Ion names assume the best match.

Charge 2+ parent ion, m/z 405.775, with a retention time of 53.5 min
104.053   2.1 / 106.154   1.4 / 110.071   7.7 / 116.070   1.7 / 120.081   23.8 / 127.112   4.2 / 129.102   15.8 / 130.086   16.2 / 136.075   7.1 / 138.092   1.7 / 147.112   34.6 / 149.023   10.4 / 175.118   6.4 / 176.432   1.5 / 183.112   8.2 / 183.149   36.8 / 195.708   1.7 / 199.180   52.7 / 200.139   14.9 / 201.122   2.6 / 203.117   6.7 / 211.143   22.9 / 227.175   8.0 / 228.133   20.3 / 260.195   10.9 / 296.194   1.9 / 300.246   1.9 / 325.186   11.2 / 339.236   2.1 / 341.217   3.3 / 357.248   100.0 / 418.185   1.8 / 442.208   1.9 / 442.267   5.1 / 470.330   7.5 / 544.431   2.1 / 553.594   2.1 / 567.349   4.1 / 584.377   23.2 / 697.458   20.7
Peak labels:
147.112,y1 +K
260.195,y2 +I
357.248,y3 +P
470.330,y4 +L
584.377,y5 +N
697.458,y6 +L
227.175,b2 +LL
341.217,b3 +N
129.102,y1-18
130.086,y1-17
339.236,y3-18
567.349,y5-17
199.180,a2
183.149,internal-LP-28
200.139,internal-LN-28
211.143,internal-LP
228.133,internal-LN
325.186,internal-NLP
Proposed peptide: LLNLPIK - near certain, 98%
Modified residues: none | Molecular formula: C39H71N9O9 | Calculated monoisotopic mass: 809.5375 Da | Intensity explained: 80% | Residues whose order the peaks leave open: none

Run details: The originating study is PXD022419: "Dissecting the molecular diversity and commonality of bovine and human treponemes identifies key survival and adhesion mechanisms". Conditions of this sample: material: cell pellet. Proteolysis: trypsin. Analysis was carried out on Q Exactive.